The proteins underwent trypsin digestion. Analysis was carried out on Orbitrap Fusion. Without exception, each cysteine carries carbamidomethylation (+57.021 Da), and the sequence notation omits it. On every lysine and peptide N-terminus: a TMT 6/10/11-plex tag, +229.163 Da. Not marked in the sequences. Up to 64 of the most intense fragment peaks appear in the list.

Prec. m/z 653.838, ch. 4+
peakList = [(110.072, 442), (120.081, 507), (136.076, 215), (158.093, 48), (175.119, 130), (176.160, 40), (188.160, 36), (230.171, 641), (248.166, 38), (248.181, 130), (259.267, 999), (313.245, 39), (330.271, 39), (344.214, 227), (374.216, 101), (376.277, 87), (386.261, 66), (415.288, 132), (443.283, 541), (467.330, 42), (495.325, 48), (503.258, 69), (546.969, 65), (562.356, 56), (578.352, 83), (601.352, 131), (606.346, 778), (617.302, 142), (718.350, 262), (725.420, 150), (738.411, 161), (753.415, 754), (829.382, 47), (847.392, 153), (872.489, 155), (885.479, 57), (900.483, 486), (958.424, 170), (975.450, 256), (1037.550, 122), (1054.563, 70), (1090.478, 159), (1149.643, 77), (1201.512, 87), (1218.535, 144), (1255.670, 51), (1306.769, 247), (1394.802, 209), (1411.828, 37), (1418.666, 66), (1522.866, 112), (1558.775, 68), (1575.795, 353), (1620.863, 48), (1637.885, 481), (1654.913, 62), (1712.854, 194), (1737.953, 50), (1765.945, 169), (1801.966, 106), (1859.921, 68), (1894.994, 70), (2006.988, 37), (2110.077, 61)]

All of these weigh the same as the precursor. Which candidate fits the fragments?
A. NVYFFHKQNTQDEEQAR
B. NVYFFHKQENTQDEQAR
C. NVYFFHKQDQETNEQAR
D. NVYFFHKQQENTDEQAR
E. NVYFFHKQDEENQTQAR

Choose C, NVYFFHKQDQETNEQAR. Compare the matched b and y ions: 19 for A, 20 for B, 25 for C, 18 for D and 18 for E.

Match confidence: confident, 99%
Labelled peaks:
ion	m/z
y1	175.119
y3	374.216
y4	503.258
y5	617.302
y6	718.350
y7	847.392
y8	975.450
y9	1090.478
y10	1218.535
y11	1575.795
y12	1712.854
y13	1859.921
y14	2006.988
b1	344.214
b2	443.283
b3	606.346
b4	753.415
b5	900.483
b6	1037.550
b7	1394.802
b8	1522.866
b9	1637.885
b10	1765.945
b11	1894.994
b13	2110.077
y1-NH3	158.093
y7-H2O	829.382
y8-NH3	958.424
y10-NH3	1201.512
y11-NH3	1558.775
b9-NH3	1620.863
a2	415.288
a3	578.352
a4	725.420
a5	872.489
a10	1737.953
HK-CO internal	467.330
HK internal	495.325
KQD internal	601.352
HKQD internal	738.411
Imm-H	110.072
Imm-F	120.081
Imm-Y	136.076
whole tag	230.171